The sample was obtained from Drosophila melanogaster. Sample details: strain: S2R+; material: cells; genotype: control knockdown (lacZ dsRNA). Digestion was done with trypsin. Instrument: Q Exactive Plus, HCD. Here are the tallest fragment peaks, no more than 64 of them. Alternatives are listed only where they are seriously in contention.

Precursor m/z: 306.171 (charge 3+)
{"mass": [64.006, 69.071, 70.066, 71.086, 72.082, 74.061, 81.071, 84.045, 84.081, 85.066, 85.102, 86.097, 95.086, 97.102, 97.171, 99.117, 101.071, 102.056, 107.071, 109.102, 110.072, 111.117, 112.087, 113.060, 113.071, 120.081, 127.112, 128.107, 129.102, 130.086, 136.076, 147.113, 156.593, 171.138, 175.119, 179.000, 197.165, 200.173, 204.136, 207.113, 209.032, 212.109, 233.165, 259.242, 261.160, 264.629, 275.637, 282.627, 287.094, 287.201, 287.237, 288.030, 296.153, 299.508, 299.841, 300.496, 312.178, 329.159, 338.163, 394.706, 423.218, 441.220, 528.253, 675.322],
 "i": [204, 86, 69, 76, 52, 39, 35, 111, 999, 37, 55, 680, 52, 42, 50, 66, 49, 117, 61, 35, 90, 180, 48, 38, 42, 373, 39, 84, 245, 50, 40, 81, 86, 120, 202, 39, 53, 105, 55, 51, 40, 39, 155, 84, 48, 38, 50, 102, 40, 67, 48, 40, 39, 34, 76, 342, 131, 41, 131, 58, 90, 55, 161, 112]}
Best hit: KIFSEHR
Assignment confidence: 0.99
Modifications: none
Monoisotopic mass: 915.4926 Da
Backbone bonds with an ion: 6 of 6
From protein: Rhea, isoform B (rhea, Q9VSL8)
Residues: 287-293
Observed mass: 915.491 Da
Fragment matches: {"84.045": "immonium E-H2O", "84.081": "immonium K-NH3", "86.097": "immonium L/I", "102.056": "immonium E", "110.072": "immonium H", "112.087": "immonium R-NH3", "120.081": "immonium F", "156.593": "y2^2", "175.119": "y1", "212.109": "y3-H2O^2", "264.629": "y4^2", "300.496": "p-NH3^3", "312.178": "y2", "329.159": "y5-H2O^2", "338.163": "y5^2", "394.706": "y6^2", "441.220": "y3", "528.253": "y4", "675.322": "y5"}